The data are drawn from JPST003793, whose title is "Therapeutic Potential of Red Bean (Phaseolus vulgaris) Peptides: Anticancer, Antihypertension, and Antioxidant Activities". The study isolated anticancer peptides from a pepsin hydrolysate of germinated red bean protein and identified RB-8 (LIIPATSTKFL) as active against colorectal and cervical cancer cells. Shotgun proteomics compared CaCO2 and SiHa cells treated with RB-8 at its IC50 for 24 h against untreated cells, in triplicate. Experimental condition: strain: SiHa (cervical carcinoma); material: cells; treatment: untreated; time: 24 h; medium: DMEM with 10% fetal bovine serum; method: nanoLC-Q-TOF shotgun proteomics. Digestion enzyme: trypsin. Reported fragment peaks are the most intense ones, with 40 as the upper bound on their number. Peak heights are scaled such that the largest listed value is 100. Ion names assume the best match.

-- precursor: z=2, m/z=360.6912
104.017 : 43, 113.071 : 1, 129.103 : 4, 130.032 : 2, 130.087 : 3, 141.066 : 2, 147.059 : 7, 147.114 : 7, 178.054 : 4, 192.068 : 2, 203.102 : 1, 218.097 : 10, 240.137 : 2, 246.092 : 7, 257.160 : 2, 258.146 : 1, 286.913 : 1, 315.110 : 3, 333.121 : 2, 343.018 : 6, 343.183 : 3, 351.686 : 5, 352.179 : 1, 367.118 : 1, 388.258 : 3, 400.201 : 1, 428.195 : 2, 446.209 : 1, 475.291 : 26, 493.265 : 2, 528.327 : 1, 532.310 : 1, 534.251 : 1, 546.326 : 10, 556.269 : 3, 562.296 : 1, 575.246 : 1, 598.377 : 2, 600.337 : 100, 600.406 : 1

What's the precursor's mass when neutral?
Using (m/z − 1.00728) × 2, the mass is 719.368 Da.

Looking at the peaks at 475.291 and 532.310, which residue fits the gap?
The distance between the peaks is 57.019, which fits the residue mass of glycine (G), 57.021.

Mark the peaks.
- 147.114: y1 +K
- 475.291: y4 +TVQ
- 532.310: y5 +G
- 246.092: b3 +GMG
- 446.209: b5 +TV
- 129.103: y1-H2O
- 130.087: y1-NH3
- 257.160: y2-H2O
- 258.146: y2-NH3
- 428.195: b5-H2O
- 218.097: a3
- 351.686: prec-H2O 2+
- 352.179: prec-NH3 2+

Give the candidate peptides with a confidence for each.
GMGTVQK (confidence 0.95)